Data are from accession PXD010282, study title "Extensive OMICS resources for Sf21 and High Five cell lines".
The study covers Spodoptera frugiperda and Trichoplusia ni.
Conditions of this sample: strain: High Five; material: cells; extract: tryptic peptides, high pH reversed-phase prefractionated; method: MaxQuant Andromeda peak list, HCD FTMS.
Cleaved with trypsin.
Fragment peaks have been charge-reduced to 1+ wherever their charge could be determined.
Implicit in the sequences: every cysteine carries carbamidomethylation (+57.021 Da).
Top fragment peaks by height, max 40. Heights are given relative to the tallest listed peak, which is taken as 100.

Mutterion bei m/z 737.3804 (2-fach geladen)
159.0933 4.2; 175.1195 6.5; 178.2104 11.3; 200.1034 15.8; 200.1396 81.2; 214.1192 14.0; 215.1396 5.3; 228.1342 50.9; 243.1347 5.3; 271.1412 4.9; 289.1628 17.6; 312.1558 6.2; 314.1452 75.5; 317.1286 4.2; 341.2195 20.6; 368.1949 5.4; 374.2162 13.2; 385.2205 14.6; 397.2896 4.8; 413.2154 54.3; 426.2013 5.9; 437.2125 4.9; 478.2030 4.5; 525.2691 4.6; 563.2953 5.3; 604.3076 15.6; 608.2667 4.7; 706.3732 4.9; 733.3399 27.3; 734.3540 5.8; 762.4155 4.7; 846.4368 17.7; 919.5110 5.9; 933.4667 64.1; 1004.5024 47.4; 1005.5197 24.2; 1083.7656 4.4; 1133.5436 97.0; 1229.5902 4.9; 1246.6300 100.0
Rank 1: NILEASIETEAQR (confidence 0.99)
Monoisotopic mass: 1472.7471 Da
Cleavages seen: 8 of 12
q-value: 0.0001
Precursor neutral mass: 1472.746 Da
Order not shown by the fragments: N1-I2, I7-E8, T9-E10, A11-Q12
Peaks accounted for:
y(1): 175.1195
y(3): 374.2162
y(5): 604.3076
y(7): 846.4368
y(8): 933.4667
y(9): 1004.5024
y(10): 1133.5436
y(11): 1246.6300
b(2): 228.1342
b(3): 341.2195
a(2): 200.1396
int AQ: 200.1034
int LE-CO: 215.1396
int LE: 243.1347